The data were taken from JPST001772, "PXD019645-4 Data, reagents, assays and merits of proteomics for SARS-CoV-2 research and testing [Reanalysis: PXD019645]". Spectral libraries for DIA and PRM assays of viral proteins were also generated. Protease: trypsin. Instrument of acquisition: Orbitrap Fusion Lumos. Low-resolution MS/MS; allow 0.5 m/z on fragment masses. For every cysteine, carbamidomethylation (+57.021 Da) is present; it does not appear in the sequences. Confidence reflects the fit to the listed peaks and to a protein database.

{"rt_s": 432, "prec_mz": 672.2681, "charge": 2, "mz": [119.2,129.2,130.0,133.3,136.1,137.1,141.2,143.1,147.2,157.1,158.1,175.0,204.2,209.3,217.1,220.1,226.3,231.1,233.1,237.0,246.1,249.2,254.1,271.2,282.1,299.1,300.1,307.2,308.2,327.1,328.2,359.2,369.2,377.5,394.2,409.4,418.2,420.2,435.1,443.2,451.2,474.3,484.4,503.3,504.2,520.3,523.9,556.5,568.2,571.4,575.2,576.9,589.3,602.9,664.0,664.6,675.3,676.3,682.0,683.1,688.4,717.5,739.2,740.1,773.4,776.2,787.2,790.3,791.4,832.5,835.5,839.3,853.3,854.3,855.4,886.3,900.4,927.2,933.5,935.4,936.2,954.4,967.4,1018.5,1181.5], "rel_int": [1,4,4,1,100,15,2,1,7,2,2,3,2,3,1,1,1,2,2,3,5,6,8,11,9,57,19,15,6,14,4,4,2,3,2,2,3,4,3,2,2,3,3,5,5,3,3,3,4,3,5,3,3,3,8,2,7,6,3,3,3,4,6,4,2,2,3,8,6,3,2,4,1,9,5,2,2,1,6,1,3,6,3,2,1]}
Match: YYYDGDM(ox)ICK
Chance of being right: 0.99
Mods: oxidation on M7
Formula: C59H82N12O20S2
Mass error: +0.5 ppm
Bonds covered: 5 of 9
Order not fixed by the main ion series: D4-M7
Fragment matches:
- 299.1: a2
- 307.2: y2
- 327.1: b2
- 854.3: y7
- 664.0: parent-17^2
- 147.2: y1
- 855.4: y7 13C
- 130.0: y1-17
- 129.2: y1-18
- 420.2: y3